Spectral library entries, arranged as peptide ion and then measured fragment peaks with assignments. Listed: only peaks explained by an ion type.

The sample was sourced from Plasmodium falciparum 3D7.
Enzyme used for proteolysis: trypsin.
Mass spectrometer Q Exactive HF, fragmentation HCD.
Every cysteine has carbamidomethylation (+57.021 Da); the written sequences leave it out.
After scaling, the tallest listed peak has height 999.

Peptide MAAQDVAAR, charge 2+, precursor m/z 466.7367
[72.082, 370] Imm-V
[84.045, 146] Imm-Q-NH3
[101.072, 258] Imm-Q
[104.054, 999] Imm-M
[115.087, 118] internal AA-CO
[143.082, 123] internal AA
[158.093, 99] y1-NH3
[175.091, 990] a2
[175.119, 468] y1
[200.105, 127] internal AQ
[203.086, 699] b2
[246.157, 114] y2
[274.122, 224] b3
[317.194, 250] y3
[416.263, 484] y4
[531.290, 654] y5
[642.324, 178] y6-NH3
[659.350, 324] y6
[730.387, 597] y7
[801.427, 403] y8
ID confidence: 99%